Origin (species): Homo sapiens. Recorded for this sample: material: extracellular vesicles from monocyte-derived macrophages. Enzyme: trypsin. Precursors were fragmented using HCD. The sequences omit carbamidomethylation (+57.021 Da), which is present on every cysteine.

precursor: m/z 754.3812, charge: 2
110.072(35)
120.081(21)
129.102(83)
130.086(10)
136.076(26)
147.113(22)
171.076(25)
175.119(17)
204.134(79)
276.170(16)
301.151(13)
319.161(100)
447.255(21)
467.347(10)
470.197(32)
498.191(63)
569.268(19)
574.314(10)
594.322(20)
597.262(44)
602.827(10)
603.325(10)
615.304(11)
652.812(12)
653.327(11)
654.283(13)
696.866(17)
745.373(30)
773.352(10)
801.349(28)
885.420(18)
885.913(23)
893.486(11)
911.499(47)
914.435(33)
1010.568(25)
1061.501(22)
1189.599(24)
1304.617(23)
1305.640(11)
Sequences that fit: {"DSTGHVGFIFKN[Deamidated]GK": "very high"}
PTMs: deamidation on N12; Organism: Homo sapiens; Measured neutral mass: 1506.748 Da; Residues the ladder does not order: S2-T3
Peak annotations: 147.113 y1, 204.134 y2, 319.161 y3, 447.255 y4, 594.322 y5, 911.499 y8, 1010.568 y9, 574.314 y10^2, 602.827 y11^2, 696.866 y13^2, 498.191 b5, 597.262 b6, 654.283 b7, 801.349 b8, 914.435 b9, 1061.501 b10, 1189.599 b11, 1304.617 b12, 652.812 b12^2, 129.102 y1-H2O, 130.086 y1-NH3, 301.151 y3-H2O, 470.197 a5, 569.268 a6, 773.352 a8, 745.373 p-H2O^2, 276.170 int FK, 110.072 imm H, 120.081 imm F, 603.325 y11^2+i